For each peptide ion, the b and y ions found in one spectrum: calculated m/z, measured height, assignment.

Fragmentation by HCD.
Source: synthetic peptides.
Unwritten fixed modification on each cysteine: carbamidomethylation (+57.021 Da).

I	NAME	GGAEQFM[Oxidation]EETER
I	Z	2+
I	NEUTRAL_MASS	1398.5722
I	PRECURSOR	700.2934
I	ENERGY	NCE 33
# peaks
mz=957.3982 int=100 <y7>
mz=663.2944 int=79 <y5>
mz=810.3298 int=76 <y6>
mz=186.0873 int=66 <b3>
mz=534.2518 int=63 <y4>
mz=405.2092 int=51 <y3>
mz=315.1299 int=44 <b4>
mz=1085.4568 int=42 <y8>
mz=175.1190 int=38 <y1>
mz=304.1616 int=17 <y2>
mz=443.1885 int=14 <b5>
mz=479.2028 int=12 <y7²⁺>
mz=115.0502 int=8 <b2>
mz=1214.4994 int=8 <y9>
mz=405.6685 int=5 <y6²⁺>
mz=543.2321 int=4 <y8²⁺>
mz=607.7534 int=3 <y9²⁺>
mz=737.2923 int=2 <b7>

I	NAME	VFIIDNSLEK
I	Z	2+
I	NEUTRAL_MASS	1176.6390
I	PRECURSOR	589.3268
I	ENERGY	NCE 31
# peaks
mz=931.5095 int=100 <y8>
mz=818.4254 int=98 <y7>
mz=247.1441 int=95 <b2>
mz=705.3414 int=52 <y6>
mz=590.3144 int=19 <y5>
mz=1078.5779 int=16 <y9>
mz=360.2282 int=13 <b3>
mz=276.1554 int=6 <y2>
mz=476.2715 int=6 <y4>
mz=389.2395 int=5 <y3>
mz=147.1128 int=4 <y1>
mz=466.2584 int=3 <y8²⁺>

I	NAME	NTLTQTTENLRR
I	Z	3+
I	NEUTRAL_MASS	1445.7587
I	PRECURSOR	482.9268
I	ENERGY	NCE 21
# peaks
mz=616.3413 int=100 <y10²⁺>
mz=559.7993 int=76 <y9²⁺>
mz=216.0979 int=16 <b2>
mz=509.2754 int=15 <y8²⁺>
mz=666.8651 int=11 <y11²⁺>
mz=445.2462 int=9 <y7²⁺>
mz=329.1819 int=2 <b3>
mz=394.7223 int=2 <y6²⁺>

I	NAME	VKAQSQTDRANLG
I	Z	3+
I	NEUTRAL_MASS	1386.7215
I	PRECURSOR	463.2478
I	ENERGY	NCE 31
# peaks
mz=600.3100 int=100 <b11²⁺>
mz=746.3792 int=26 <y7>
mz=645.3315 int=16 <y6>
mz=189.1234 int=12 <y2>
mz=228.1707 int=12 <b2>
mz=543.2885 int=12 <b10²⁺>
mz=644.8339 int=7 <y12²⁺>
mz=656.8521 int=6 <b12²⁺>
mz=299.2078 int=4 <b3>
mz=427.2664 int=4 <b4>
mz=257.6528 int=3 <b5²⁺>
mz=507.7700 int=3 <b9²⁺>
mz=514.2984 int=3 <b5>
mz=530.3045 int=3 <y5>
mz=642.3569 int=3 <b6>
mz=858.4316 int=3 <b8>
mz=961.4697 int=2 <y9>
mz=372.2060 int=1 <b7²⁺>

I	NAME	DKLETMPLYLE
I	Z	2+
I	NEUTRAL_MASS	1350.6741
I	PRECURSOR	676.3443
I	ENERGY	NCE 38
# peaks
mz=261.1445 int=100 <y2>
mz=148.0604 int=99 <y1>
mz=718.3440 int=63 <b6>
mz=928.4808 int=32 <b8>
mz=244.1292 int=15 <b2>
mz=357.2133 int=13 <b3>
mz=486.2558 int=13 <b4>
mz=587.3035 int=12 <b5>
mz=634.3447 int=12 <y5>
mz=1091.5442 int=8 <b9>
mz=815.3968 int=7 <b7>
mz=408.2020 int=6 <b7²⁺>
mz=424.2078 int=5 <y3>
mz=537.2919 int=2 <y4>

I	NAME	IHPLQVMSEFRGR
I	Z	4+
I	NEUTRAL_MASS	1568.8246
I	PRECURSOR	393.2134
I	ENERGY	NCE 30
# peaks
mz=441.7162 int=100 <y7²⁺>
mz=376.1959 int=60 <y6²⁺>
mz=491.2504 int=59 <y8²⁺>
mz=251.1503 int=44 <b2>
mz=268.1586 int=22 <y4²⁺>
mz=461.2871 int=15 <b4>
mz=589.3456 int=13 <b5>
mz=175.1190 int=8 <y1>
mz=348.2030 int=7 <b3>
mz=130.0854 int=5 <y3³⁺>
mz=688.4141 int=5 <b6>
mz=232.1404 int=4 <y2>
mz=295.1765 int=4 <b5²⁺>
mz=332.6799 int=3 <y5²⁺>
mz=555.2797 int=2 <y9²⁺>
mz=611.8217 int=2 <y10²⁺>
mz=751.3846 int=2 <y6>

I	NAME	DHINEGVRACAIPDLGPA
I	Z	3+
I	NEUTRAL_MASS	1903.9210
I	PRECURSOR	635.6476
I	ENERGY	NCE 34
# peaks
mz=187.1077 int=100 <y2>
mz=253.0931 int=40 <b2>
mz=612.2830 int=35 <b11²⁺>
mz=244.1292 int=26 <y3>
mz=668.8250 int=20 <b12²⁺>
mz=366.1772 int=15 <b3>
mz=576.7643 int=12 <b10²⁺>
mz=774.8648 int=12 <b14²⁺>
mz=1336.6427 int=6 <b12>
mz=569.2930 int=4 <y6>
mz=1223.5586 int=4 <b11>
mz=480.2201 int=3 <b4>
mz=609.2627 int=3 <b5>
mz=357.2133 int=2 <y4>
mz=717.3513 int=2 <b13²⁺>
mz=859.9176 int=2 <b16²⁺>
mz=1296.6729 int=2 <y13>
mz=765.3526 int=1 <b7>
mz=770.3828 int=1 <y15²⁺>
mz=826.9249 int=1 <y16²⁺>
mz=921.4537 int=1 <b8>

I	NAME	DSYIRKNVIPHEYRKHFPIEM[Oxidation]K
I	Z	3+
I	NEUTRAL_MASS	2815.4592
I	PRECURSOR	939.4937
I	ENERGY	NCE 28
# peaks
mz=633.3276 int=100 <y5>
mz=1092.5767 int=94 <b17²⁺>
mz=294.1482 int=71 <y2>
mz=1019.0425 int=59 <b16²⁺>
mz=950.5131 int=53 <b15²⁺>
mz=864.4379 int=47 <y13²⁺>
mz=1089.6051 int=41 <b9>
mz=1262.1664 int=41 <b20²⁺>
mz=682.8608 int=35 <y10²⁺>
mz=780.3961 int=35 <y6>
mz=423.1908 int=24 <y3>
mz=886.4656 int=24 <b14²⁺>
mz=917.4550 int=24 <y7>
mz=147.1128 int=18 <y1>
mz=545.3062 int=18 <b9²⁺>
mz=726.8834 int=18 <b12²⁺>
mz=1197.6451 int=18 <b19²⁺>
mz=366.1296 int=12 <b3>
mz=635.3148 int=12 <b5>
mz=662.3621 int=12 <b11²⁺>
mz=976.5211 int=12 <b8>
mz=488.7642 int=6 <b8²⁺>
mz=808.4150 int=6 <b13²⁺>